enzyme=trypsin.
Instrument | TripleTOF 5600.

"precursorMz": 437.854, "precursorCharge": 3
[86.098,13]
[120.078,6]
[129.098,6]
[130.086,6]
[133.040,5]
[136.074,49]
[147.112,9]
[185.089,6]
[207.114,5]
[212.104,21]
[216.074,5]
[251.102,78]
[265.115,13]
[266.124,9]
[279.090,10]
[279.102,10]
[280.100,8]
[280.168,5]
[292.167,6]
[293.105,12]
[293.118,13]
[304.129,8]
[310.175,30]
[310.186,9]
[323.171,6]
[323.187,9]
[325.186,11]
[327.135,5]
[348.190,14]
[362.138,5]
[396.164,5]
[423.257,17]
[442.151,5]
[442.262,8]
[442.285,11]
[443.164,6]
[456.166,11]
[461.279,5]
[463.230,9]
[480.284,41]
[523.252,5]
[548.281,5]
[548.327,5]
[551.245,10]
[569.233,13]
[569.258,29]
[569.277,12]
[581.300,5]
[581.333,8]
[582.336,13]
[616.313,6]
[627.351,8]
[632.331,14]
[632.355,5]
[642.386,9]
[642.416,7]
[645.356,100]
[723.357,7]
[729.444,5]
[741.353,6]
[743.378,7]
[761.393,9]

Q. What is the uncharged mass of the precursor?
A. 1310.540 Da, i.e. (m/z − 1.00728) × 3.

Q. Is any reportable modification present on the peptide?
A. Yes, as follows: carbamidomethylation on C5.

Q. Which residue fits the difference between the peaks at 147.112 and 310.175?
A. The spacing of 163.063 matches tyrosine (Y), whose residue mass is 163.063.

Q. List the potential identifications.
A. DYYEC[+57.0215]TGIYK (confidence 99%)

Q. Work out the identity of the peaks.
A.
- 86.098: immonium L/I
- 130.086: y1-NH3
- 136.074: immonium Y
- 147.112: y1
- 251.102: a2
- 279.102: b2
- 292.167: y2-H2O
- 310.175: y2
- 423.257: y3
- 480.284: y4
- 581.333: y5
- 723.357: y6-H2O
- 741.353: y6

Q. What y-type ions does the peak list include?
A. y1, y2, y3, y4, y5 and y6.

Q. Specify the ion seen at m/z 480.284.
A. That's y4 at m/z 480.284, in other words the last 4 residues (GIYK), charge 1+.

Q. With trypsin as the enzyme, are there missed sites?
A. Missed cleavages: none.